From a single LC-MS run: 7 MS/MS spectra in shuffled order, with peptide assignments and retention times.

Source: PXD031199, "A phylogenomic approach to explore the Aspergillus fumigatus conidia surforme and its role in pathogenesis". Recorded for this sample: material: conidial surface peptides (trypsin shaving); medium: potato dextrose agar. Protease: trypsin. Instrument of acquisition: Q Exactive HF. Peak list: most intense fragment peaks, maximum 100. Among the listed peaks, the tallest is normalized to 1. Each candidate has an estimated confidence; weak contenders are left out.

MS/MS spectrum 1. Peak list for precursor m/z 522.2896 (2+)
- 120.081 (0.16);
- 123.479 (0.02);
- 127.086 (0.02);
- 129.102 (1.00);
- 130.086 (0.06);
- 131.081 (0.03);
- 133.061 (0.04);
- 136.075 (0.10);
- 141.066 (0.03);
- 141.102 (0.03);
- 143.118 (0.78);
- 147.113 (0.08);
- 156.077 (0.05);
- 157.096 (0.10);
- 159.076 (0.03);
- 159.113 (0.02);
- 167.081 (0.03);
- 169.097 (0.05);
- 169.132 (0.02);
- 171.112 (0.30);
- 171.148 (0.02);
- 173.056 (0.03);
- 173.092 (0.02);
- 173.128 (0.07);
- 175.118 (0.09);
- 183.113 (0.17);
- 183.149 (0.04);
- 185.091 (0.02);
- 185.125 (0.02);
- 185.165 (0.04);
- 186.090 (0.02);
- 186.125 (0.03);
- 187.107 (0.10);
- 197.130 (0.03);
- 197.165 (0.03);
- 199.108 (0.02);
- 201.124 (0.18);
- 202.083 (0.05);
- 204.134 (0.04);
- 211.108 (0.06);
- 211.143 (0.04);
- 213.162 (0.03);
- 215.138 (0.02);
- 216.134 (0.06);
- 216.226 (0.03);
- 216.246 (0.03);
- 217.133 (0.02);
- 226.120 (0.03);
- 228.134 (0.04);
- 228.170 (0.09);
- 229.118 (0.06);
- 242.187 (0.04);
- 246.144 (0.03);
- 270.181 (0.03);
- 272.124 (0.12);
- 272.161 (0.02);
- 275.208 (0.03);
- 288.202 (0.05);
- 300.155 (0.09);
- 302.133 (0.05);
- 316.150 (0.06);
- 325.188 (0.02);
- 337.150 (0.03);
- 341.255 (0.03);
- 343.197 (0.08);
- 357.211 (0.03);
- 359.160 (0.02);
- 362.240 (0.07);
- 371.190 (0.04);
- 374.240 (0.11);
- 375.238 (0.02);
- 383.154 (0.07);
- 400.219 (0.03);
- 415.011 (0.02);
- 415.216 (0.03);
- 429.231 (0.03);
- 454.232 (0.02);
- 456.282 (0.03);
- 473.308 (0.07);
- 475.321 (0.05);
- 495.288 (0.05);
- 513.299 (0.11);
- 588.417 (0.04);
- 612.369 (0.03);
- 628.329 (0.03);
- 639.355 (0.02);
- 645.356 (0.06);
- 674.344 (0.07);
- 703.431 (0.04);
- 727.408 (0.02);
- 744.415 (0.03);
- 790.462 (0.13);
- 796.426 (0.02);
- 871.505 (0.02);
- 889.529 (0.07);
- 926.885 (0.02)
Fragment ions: 133.061: y1 +N | 246.144: y2 +L | 374.240: y3 +K | 473.308: y4 +V | 645.356: y6 +GD | 171.112: b2 +GI | 300.155: b3 +E | 228.134: y2-H2O | 229.118: y2-NH3 | 357.211: y3-NH3 | 456.282: y4-NH3 | 628.329: y6-NH3 | 143.118: a2 | 272.161: a3 | 272.124: int VGD | 341.255: int VKL | 343.197: int DVK | 371.190: int VGDV | 400.219: int GDVK
Top candidate: GIEVGDVKLN
P(correct): 99%
Elution time: 46.3 minutes

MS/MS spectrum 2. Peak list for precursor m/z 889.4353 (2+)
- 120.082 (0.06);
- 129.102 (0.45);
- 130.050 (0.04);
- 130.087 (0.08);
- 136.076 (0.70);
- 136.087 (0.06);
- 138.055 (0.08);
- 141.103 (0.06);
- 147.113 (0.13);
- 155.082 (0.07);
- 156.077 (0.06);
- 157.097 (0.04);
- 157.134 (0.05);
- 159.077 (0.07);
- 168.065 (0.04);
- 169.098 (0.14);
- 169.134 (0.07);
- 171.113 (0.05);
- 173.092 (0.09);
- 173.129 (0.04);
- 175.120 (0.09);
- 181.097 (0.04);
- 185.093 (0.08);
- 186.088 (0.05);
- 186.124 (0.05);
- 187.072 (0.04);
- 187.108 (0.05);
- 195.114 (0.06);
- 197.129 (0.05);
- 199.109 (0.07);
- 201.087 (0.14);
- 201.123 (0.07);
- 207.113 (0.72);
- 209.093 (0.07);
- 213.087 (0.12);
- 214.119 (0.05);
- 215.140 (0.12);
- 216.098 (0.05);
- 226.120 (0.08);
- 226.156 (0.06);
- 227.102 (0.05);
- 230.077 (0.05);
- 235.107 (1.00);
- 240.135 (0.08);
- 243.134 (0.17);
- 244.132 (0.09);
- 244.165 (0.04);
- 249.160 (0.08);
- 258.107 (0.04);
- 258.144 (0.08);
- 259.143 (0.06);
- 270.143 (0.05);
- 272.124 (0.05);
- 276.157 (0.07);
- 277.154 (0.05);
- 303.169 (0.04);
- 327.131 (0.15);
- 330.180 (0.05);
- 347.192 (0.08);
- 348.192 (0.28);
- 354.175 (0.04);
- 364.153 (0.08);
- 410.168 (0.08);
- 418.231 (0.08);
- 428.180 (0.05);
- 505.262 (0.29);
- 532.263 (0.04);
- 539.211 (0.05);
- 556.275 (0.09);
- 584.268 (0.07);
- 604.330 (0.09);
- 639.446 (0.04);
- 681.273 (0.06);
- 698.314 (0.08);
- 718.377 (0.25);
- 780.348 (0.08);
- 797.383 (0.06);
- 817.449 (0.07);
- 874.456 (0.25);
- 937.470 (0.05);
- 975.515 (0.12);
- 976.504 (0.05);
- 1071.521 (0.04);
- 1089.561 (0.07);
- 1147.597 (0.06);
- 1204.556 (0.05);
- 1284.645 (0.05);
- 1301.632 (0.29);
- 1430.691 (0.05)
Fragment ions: 147.113: y1 +K | 276.157: y2 +E | 347.192: y3 +A | 418.231: y4 +A | 505.262: y5 +S | 604.330: y6 +V | 718.377: y7 +N | 817.449: y8 +V | 874.456: y9 +G | 975.515: y10 +T | 1089.561: y11 +N | 1301.632: y13 +PD | 1430.691: y14 +E | 235.107: b2 +AY | 348.192: b3 +I | 129.102: y1-H2O | 130.087: y1-NH3 | 258.144: y2-H2O | 330.180: b3-H2O | 556.275: b5-H2O | 207.113: a2 | 157.097: int GV | 159.077: int TG | 169.098: int VS-H2O | 173.092: int AE-CO | 185.093: int PD-CO | 186.124: int VN-CO | 187.108: int VS | 199.109: int EP-CO | 201.087: int AE | 209.093: int EP-H2O | 213.087: int PD | 214.119: int VN | 215.140: int IE-CO | 216.098: int NT | 227.102: int EP | 230.077: int DN | 243.134: int IE | 249.160: int YI-CO | 272.124: int AAE | 277.154: int YI | 327.131: int PDN | 428.180: int PDNT | 584.268: int PDNTGV | 136.076: Y immonium
Top candidate: AYIEPDNTGVNVSAAEK
P(correct): 99%
Elution time: 42.7 minutes

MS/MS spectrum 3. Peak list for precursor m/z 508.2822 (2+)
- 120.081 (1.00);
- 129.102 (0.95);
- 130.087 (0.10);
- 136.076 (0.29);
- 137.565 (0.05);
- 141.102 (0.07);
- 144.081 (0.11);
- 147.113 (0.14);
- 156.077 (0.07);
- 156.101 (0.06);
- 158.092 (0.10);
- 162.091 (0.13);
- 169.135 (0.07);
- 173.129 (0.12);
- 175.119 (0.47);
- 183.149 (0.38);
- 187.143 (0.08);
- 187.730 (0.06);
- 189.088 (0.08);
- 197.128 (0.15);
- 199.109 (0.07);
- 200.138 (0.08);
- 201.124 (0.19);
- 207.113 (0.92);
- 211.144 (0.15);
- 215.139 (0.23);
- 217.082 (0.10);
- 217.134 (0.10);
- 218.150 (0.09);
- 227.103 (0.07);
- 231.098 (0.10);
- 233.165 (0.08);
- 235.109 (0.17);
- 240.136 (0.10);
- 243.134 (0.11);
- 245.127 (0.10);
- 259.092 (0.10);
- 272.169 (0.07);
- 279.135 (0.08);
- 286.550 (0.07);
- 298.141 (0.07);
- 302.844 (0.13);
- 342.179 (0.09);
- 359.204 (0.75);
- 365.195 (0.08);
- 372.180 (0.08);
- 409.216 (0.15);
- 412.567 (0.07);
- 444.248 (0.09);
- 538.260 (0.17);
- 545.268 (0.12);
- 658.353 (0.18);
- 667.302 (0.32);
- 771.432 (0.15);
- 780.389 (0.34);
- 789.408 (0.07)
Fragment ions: 175.119: y1 +R | 359.204: y3 +PS | 545.268: y5 +AD | 658.353: y6 +I | 771.432: y7 +I | 245.127: b2 +FP | 158.092: y1-NH3 | 342.179: y3-NH3 | 217.134: a2 | 120.081: F immonium
Top candidate: FPIIADPSR
P(correct): 99%
Elution time: 46.9 minutes

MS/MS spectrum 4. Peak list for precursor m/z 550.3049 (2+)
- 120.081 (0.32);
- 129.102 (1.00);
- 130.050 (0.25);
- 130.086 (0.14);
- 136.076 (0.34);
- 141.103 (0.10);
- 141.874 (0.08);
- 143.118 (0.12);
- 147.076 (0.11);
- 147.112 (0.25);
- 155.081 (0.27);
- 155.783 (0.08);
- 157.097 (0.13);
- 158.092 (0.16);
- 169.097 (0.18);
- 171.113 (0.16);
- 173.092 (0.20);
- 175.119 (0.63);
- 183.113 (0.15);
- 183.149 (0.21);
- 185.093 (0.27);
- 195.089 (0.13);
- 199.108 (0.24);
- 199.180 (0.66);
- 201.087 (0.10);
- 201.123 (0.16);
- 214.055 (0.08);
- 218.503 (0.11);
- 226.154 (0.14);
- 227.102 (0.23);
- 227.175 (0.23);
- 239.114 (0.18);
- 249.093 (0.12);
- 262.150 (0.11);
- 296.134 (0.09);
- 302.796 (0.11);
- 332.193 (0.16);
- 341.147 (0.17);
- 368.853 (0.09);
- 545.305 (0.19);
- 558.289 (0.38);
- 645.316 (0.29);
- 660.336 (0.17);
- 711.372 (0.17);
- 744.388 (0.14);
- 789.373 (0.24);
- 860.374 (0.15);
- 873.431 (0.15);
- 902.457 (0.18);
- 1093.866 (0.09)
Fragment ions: 147.112: y1 +K | 332.193: y3 +NA | 558.289: y5 +PE | 645.316: y6 +S | 744.388: y7 +V | 873.431: y8 +E | 227.175: b2 +II | 129.102: y1-H2O | 130.086: y1-NH3 | 201.123: y2-NH3 | 199.180: a2 | 341.147: int PEN
Top candidate: IIEVSPENAK
P(correct): 99%
Elution time: 32.2 minutes

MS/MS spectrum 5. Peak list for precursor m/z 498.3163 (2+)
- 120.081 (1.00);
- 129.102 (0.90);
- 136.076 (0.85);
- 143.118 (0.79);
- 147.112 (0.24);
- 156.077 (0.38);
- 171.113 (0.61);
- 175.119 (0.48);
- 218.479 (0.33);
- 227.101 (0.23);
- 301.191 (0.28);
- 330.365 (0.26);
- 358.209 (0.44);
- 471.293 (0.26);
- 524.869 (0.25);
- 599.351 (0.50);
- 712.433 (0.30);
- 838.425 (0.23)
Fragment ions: 147.112: y1 +K | 301.191: y3 +GP | 358.209: y4 +G | 471.293: y5 +I | 599.351: y7 +GA | 712.433: y8 +L | 171.113: b2 +AV | 129.102: y1-H2O | 143.118: a2
Top candidate: AVLLGAIGGPK
P(correct): 99%
Elution time: 48.5 minutes

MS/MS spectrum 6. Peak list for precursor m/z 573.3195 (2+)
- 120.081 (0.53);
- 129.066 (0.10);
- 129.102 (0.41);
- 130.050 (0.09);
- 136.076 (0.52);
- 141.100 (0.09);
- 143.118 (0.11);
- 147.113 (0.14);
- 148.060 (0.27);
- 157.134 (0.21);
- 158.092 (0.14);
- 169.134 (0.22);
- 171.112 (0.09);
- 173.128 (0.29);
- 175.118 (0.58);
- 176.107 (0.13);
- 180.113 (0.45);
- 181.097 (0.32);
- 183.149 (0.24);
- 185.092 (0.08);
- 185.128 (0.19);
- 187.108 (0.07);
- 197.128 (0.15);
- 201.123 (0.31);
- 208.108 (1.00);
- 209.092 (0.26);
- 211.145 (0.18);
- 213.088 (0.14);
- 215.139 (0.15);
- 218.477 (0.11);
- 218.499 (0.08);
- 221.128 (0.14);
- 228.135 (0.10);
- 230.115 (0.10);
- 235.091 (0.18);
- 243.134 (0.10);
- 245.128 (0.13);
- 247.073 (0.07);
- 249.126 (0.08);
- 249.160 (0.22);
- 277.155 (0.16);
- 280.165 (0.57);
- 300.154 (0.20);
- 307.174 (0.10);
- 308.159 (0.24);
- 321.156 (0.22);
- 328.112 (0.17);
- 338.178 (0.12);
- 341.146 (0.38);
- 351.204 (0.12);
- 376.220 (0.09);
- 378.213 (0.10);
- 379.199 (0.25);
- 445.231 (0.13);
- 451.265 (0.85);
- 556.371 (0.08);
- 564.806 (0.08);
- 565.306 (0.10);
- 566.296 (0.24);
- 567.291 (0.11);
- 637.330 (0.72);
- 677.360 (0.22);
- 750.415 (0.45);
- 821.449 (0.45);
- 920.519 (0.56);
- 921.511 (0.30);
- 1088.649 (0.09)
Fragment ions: 175.118: y1 +R | 338.178: y2 +Y | 451.265: y3 +I | 566.296: y4 +D | 637.330: y5 +A | 750.415: y6 +L | 821.449: y7 +A | 920.519: y8 +V | 158.092: y1-NH3 | 321.156: y2-NH3 | 208.108: b2-H2O | 209.092: b2-NH3 | 307.174: b3-H2O | 308.159: b3-NH3 | 378.213: b4-H2O | 379.199: b4-NH3 | 677.360: b7-H2O | 564.806: prec-NH3++ | 143.118: int VA-CO | 157.134: int AL-CO | 169.134: int PV-CO | 171.112: int VA | 185.128: int AL | 197.128: int PV | 249.160: int IY-CO | 277.155: int IY | 300.154: int LAD | 136.076: Y immonium | 565.306: prec-NH3++ iso1
Top candidate: QPVALADIYR
P(correct): 99%
Elution time: 53.6 minutes

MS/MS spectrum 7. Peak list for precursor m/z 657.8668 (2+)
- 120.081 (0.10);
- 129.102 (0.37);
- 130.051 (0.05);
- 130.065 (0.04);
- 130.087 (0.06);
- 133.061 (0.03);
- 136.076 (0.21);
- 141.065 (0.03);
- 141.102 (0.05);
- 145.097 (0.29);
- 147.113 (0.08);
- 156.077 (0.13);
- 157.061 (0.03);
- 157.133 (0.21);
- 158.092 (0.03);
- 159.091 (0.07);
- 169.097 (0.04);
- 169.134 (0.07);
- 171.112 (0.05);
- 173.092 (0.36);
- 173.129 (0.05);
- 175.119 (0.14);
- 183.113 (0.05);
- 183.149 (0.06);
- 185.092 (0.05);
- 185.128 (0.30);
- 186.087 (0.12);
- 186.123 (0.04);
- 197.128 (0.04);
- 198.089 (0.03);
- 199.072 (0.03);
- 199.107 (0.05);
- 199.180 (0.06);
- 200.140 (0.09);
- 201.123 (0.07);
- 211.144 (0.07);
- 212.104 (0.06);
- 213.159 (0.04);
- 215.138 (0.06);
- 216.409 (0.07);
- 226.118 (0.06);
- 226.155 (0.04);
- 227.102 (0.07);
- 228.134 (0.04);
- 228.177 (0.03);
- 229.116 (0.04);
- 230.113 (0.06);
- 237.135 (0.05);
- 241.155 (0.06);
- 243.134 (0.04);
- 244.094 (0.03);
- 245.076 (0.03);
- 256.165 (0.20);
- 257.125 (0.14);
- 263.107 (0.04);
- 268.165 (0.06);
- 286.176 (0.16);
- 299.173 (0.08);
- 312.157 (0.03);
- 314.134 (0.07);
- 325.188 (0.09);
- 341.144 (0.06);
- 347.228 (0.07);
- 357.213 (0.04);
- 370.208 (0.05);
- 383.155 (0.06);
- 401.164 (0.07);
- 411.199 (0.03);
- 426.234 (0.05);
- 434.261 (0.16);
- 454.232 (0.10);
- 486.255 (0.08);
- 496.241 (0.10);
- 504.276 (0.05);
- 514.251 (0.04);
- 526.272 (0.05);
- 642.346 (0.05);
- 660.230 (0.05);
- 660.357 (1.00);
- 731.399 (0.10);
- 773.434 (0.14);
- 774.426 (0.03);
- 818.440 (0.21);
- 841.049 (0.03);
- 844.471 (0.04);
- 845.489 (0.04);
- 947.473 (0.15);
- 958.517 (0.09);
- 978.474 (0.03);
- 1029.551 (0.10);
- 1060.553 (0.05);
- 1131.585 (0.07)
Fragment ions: 147.113: y1 +K | 347.228: y3 +SL | 434.261: y4 +S | 660.357: y6 +PE | 773.434: y7 +I | 844.471: y8 +A | 958.517: y9 +N | 1029.551: y10 +A | 173.092: b2 +TA | 286.176: b3 +I | 357.213: b4 +A | 129.102: y1-H2O | 130.087: y1-NH3 | 642.346: y6-H2O | 268.165: b3-H2O | 454.232: b5-NH3 | 145.097: a2 | 256.165: int AIA | 257.125: int ANA | 299.173: int IAN | 314.134: int PES | 370.208: int AIAN | 401.164: int PESS | 514.251: int PESSL
Top candidate: TAIANAIPESSLK
P(correct): 99%
Elution time: 46.1 minutes